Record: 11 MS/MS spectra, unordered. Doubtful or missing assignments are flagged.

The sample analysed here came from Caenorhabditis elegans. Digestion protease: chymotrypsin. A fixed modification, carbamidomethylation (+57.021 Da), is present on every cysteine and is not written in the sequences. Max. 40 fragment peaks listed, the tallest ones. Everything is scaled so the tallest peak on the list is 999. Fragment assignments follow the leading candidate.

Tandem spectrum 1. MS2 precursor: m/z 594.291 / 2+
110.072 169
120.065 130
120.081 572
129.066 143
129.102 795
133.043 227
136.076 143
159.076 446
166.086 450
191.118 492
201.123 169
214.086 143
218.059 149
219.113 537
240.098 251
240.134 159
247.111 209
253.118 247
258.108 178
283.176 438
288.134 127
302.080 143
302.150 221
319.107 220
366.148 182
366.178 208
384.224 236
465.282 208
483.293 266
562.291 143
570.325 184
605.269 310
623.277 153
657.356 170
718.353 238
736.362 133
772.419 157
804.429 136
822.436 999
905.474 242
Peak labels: {"y1 +F": 166.086, "y2 +S": 253.118, "y8": 822.436, "b2 +AF": 219.113, "b3 +M[Oxidation]": 366.148, "y8-H2O": 804.429, "y9-CH4SO": 905.474, "b3-CH4SO": 302.150, "b7-H2O^2": 366.178, "a2": 191.118, "parent-CH4SO^2": 562.291, "int PGK": 283.176, "int PGKT": 384.224, "int PGKTV": 483.293, "int PGKTVS": 570.325, "imm(F)": 120.081}
Match: AFM[Oxidation]PGKTVSSF
Conf.: 80%

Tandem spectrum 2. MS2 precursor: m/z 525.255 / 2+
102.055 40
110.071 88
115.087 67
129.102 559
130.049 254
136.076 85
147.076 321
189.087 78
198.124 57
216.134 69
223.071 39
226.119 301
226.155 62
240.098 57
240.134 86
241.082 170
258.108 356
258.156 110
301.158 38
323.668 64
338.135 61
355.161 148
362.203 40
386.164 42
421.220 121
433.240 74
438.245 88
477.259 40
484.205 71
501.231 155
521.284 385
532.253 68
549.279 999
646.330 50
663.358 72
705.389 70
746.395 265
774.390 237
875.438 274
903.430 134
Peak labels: {"y1 +Q": 147.076, "y4 +PQE": 501.231, "b2 +TR": 258.156, "b3 +Y": 421.220, "b4 +Q": 549.279, "b5 +P": 646.330, "b5^2": 323.668, "b6 +Q": 774.390, "b7 +E": 903.430, "y1-NH3": 130.049, "y2-H2O": 258.108, "y3-H2O": 386.164, "y4-NH3": 484.205, "b4-NH3": 532.253, "a4": 521.284, "a6": 746.395, "a7": 875.438, "int QP-CO": 198.124, "int QP": 226.119, "int PQE": 355.161, "imm(E)": 102.055, "imm(Y)": 136.076}
Match: TRYQPQEQ
Conf.: 99%
PTMs: none; Matched intensity: 72%

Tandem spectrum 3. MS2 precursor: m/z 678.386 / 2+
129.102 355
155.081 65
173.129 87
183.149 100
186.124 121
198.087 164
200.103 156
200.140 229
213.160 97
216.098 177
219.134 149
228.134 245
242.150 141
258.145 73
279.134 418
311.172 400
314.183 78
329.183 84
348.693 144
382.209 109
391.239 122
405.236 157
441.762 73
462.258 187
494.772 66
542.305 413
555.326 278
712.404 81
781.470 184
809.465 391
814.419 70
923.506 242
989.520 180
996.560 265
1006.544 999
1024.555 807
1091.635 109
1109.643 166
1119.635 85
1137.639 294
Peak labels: {"y2 +VT": 219.134, "b5": 542.305, "b7^2 +GP": 348.693, "b8 +I": 809.465, "b8^2": 405.236, "b9 +N": 923.506, "b9^2": 462.258, "b10 +T": 1024.555, "b11 +I": 1137.639, "b10-H2O": 1006.544, "b11-H2O": 1119.635, "a8": 781.470, "a10": 996.560, "a11": 1109.643, "int GP": 155.081, "int NT-H2O": 198.087, "int IN-CO": 200.140, "int IV": 213.160, "int NT": 216.098, "int IN": 228.134, "int INT-H2O": 311.172, "int INT": 329.183, "int GPIN": 382.209}
Match: KRAADGPINTIVT
Conf.: 99%
PTMs: none; Matched intensity: 71%; Organism: Caenorhabditis elegans

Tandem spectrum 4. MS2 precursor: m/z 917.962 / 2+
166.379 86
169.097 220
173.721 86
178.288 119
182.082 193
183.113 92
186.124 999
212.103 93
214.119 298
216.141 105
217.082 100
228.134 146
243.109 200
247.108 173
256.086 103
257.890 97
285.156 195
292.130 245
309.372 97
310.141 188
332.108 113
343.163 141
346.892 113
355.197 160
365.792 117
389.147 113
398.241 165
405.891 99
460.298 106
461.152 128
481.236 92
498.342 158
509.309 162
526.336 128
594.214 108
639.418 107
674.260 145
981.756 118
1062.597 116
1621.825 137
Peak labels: {"y1 +Y": 182.082, "y2 +Q": 310.141, "y9": 1062.597, "y14": 1621.825, "b2 +NV": 214.119, "b3 +E": 343.163, "b6 +DTD": 674.260, "y2-H2O": 292.130, "a2": 186.124, "int LGN": 285.156, "int DTD": 332.108, "int LGNI": 398.241, "int EDTD": 461.152}
Match: NVEDTDVKLGNILNQY
Conf.: 90%
PTMs: none; Matched intensity: 48%; Organism: Caenorhabditis elegans

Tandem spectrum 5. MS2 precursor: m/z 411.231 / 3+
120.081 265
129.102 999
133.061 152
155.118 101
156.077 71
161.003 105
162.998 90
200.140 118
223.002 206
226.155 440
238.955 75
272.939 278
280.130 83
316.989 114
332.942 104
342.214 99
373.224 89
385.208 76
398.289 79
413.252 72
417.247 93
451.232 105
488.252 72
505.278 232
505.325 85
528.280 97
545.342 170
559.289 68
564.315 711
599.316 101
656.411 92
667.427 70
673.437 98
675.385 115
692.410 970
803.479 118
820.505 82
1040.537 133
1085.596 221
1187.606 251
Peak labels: {"y1 +N": 133.061, "y2 +F": 280.130, "y4 +PK": 505.278, "b2 +KA": 200.140, "b4 +AA": 342.214, "y4-NH3": 488.252, "y5-NH3": 559.289, "imm(F)": 120.081}
Match: KAAAKADAPKFN
Conf.: 90%
PTMs: none; Matched intensity: 15%; Organism: Caenorhabditis elegans

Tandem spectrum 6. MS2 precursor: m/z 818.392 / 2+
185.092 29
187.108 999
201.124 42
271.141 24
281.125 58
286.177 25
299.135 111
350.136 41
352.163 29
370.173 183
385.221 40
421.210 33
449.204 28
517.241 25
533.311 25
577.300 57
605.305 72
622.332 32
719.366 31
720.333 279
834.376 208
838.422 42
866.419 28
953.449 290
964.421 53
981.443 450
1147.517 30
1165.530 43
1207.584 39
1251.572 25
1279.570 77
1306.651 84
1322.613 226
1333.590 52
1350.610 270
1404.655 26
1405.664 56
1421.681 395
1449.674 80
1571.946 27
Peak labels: {"y2 +PA": 187.108, "y3 +V": 286.177, "y12": 1251.572, "b3 +DLR": 385.221, "b5 +YG": 605.305, "b6 +D": 720.333, "b7 +N": 834.376, "b8 +F": 981.443, "b10 +PS": 1165.530, "b11 +N": 1279.570, "b12 +A": 1350.610, "b13 +V": 1449.674, "b8-NH3": 964.421, "b10-H2O": 1147.517, "b12-NH3": 1333.590, "a2": 201.124, "a8": 953.449, "a12": 1322.613, "a13": 1421.681, "int PS": 185.092, "int PSN-H2O": 281.125, "int PSN": 299.135, "int PSNA": 370.173}
Match: DLRYGDNFPSNAVPA
Conf.: 99%
PTMs: none; Matched intensity: 87%; Organism: Caenorhabditis elegans

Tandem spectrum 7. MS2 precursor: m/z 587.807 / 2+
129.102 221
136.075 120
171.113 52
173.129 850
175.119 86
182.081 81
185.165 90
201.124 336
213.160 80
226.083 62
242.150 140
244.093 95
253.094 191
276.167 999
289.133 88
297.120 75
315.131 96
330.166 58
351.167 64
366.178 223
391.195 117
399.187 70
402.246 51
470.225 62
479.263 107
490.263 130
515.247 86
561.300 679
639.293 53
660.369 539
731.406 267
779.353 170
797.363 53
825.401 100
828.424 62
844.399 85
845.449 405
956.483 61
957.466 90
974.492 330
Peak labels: {"y1 +R": 175.119, "y2 +T": 276.167, "y3 +D": 391.195, "y4 +V": 490.263, "y5 +A": 561.300, "y6 +V": 660.369, "y7 +A": 731.406, "y8 +N": 845.449, "y9 +E": 974.492, "b2 +SL": 201.124, "b3 +E": 330.166, "b5 +NA": 515.247, "y8-NH3": 828.424, "y9-H2O": 956.483, "y9-NH3": 957.466, "a2": 173.129, "int AV": 171.113, "int EN-H2O": 226.083, "int AVA": 242.150, "int EN": 244.093, "int ENA-H2O": 297.120, "int ENA": 315.131}
Match: SLENAVAVDTR
Conf.: 99%
PTMs: none; Matched intensity: 75%; Organism: Caenorhabditis elegans

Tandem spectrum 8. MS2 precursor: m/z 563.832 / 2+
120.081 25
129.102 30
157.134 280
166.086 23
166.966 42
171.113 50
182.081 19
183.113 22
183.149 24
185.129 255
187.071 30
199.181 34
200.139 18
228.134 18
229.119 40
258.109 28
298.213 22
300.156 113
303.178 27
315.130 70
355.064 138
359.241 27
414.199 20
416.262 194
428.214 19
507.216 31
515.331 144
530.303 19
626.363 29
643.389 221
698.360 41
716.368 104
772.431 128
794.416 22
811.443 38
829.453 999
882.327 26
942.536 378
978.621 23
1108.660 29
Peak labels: {"y3 +ARL": 359.241, "y4 +G": 416.262, "y5 +V": 515.331, "y6 +Q": 643.389, "y7 +E": 772.431, "y8 +G": 829.453, "y9 +I": 942.536, "b2 +AL": 185.129, "b3 +I": 298.213, "y6-NH3": 626.363, "y8-H2O": 811.443, "a2": 157.134, "int IG": 171.113, "int GE": 187.071, "int QV-CO": 200.139, "int QV": 228.134, "int EQ": 258.109, "int IGE": 300.156, "int GEQ": 315.130, "int GEQV": 414.199, "int IGEQ": 428.214}
Match: ALIGEQVGARL
Conf.: 99%
PTMs: none; Matched intensity: 81%; Organism: Caenorhabditis elegans

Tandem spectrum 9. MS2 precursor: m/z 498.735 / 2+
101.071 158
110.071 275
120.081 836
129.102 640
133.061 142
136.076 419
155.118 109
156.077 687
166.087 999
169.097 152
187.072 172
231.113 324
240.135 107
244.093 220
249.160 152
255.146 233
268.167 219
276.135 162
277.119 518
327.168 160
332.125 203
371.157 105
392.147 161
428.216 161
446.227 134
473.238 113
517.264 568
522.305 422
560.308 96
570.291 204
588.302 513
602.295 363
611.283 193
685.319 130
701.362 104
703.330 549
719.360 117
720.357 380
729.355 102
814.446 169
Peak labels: {"y1 +F": 166.087, "b4": 446.227, "b5 +A": 517.264, "b6 +A": 588.302, "b7 +D": 703.330, "y2-H2O": 276.135, "y2-NH3": 277.119, "y3-NH3": 392.147, "b3-H2O": 327.168, "b4-H2O": 428.216, "b6-H2O": 570.291, "b7-H2O": 685.319, "a6": 560.308, "int AD": 187.072, "int DQ": 244.093, "imm(Q)": 101.071, "imm(F)": 120.081}
Match: KSETAADQF
Conf.: 99%
PTMs: none; Matched intensity: 50%; Organism: Caenorhabditis elegans

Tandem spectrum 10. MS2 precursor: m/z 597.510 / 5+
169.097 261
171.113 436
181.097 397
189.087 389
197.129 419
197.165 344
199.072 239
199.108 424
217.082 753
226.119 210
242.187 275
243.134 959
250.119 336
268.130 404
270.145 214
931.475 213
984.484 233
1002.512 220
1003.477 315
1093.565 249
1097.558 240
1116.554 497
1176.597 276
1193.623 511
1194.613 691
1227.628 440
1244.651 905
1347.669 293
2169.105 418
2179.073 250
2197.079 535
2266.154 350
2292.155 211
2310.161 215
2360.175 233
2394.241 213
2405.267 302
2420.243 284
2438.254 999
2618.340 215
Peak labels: {"b2 +KL": 242.187, "b8": 931.475, "b9 +A": 1002.512, "b10 +N": 1116.554, "b11 +K": 1244.651, "b19": 2169.105, "b20 +P": 2266.154, "b22 +AT": 2438.254, "y2-H2O": 243.134, "b11-NH3": 1227.628, "b22-H2O": 2420.243, "b24-H2O": 2618.340, "int PA": 169.097, "int LG": 171.113, "int TP-H2O": 181.097, "int TS": 189.087, "int SE-H2O": 199.072, "int TP": 199.108, "int SE": 217.082, "int PAT": 270.145}
Match: KLSESEKEANKPLGDREKEPATPTSEL
Conf.: 90%
PTMs: none; Matched intensity: 58%; Organism: Caenorhabditis elegans

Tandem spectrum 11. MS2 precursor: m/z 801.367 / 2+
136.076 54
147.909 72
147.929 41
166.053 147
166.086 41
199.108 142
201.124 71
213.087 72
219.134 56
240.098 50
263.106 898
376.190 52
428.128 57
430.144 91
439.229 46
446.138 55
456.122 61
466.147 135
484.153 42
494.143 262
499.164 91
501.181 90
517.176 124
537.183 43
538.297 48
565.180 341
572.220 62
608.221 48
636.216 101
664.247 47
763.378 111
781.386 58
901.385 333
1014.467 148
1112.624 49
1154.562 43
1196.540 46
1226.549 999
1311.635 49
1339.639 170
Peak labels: {"y1 +M[Oxidation]": 166.053, "y2 +P": 263.106, "y3 +L": 376.190, "b8": 901.385, "b9 +I": 1014.467, "b11 +PD": 1226.549, "b12 +L": 1339.639, "y2-CH4SO": 199.108, "a12": 1311.635, "int PD": 213.087}
Match: SPCEVRGDIPDLPM[Oxidation]
Conf.: 90%
PTMs: oxidation on M14; Matched intensity: 55%; Organism: Caenorhabditis elegans